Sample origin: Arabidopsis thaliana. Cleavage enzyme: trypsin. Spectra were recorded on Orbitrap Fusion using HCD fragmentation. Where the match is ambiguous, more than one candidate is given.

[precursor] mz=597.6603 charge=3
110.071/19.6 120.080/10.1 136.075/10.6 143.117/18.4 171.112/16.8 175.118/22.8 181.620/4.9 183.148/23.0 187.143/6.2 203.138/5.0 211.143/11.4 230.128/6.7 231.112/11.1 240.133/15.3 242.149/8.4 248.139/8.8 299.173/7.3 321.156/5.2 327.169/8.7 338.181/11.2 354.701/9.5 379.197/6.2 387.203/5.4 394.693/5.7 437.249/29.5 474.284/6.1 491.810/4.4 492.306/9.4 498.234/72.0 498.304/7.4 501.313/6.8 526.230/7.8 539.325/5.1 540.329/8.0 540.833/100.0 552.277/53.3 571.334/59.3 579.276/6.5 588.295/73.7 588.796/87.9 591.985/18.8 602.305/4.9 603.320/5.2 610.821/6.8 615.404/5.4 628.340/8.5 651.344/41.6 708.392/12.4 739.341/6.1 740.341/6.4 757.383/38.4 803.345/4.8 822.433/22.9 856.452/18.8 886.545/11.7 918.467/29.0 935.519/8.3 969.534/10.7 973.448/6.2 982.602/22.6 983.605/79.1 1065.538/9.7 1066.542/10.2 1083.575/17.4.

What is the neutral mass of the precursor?
Neutral mass: 1789.959 Da; formula: (m/z − 1.00728) × 3.

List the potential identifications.
DRLTAAEVLNHPWIR (almost certain)

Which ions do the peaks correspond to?
  110.07 immonium H
  175.12 y(1)
  354.70 y(5)++
  379.20 b(7)++
  474.28 y(3)
  571.33 y(4)
  591.99 precursor-NH3+++
  602.31 b(11)-NH3++
  610.82 b(11)++
  628.34 b(6)
  708.39 y(5)
  757.38 b(7)
  822.43 y(6)
  856.45 b(8)
  935.52 y(7)
  969.53 b(9)
  1066.54 b(10)-NH3
  1083.58 b(10)

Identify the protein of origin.
Calcium-dependent protein kinase 3 (CPK3, Q42479), residues 323 to 337 (not unique: other genes encoding it, 1).

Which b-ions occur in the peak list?
b6, b7, b8, b9, b10 and b11.

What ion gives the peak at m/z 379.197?
Ion: b(7)++. m/z: 379.197. Corresponds to the first 7 residues (DRLTAAE), charge 2+.